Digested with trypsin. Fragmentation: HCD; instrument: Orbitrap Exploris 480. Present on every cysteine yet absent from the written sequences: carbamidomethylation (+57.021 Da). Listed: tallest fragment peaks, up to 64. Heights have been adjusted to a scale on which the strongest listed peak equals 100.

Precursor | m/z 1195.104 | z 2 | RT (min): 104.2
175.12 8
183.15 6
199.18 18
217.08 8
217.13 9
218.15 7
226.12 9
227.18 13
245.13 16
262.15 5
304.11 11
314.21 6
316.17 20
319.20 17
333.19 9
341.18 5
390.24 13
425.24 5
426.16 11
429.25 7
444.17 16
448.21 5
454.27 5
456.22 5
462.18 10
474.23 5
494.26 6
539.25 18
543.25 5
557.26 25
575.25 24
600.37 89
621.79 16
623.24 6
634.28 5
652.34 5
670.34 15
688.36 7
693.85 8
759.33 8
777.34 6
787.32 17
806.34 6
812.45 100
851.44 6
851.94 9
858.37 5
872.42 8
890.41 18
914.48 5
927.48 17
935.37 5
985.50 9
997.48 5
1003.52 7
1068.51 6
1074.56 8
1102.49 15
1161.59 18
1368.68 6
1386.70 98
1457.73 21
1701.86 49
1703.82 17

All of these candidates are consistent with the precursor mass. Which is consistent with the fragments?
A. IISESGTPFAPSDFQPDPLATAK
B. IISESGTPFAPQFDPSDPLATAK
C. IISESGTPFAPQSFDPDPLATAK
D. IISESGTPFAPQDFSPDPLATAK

It is C, IISESGTPFAPQSFDPDPLATAK. Matches among the b and y ions: 14 for A, 14 for B, 17 for C and 15 for D.

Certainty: 0.99
Assigned peaks: a2+ (199.18), internal SE (217.08), internal PF-CO (217.13), y2+ (218.15), internal PQ (226.12), b2+ (227.18), internal PF (245.13), internal SES (304.11), b3+ (314.21), internal PFA (316.17), y3+ (319.20), y4+ (390.24), b4-H2O+ (425.24), internal PLATA (454.27), internal PDPLA (494.26), y6+ (600.37), b7-H2O+ (670.34), b7+ (688.36), y13++ (693.85), y8+ (812.45), y16++ (851.44), y16++ isotope (851.94), y9+ (927.48), b10-H2O+ (985.50), b10+ (1003.52), y10+ (1074.56), y11+ (1161.59), y13-H2O+ (1368.68), y13+ (1386.70), y14+ (1457.73), y16+ (1701.86)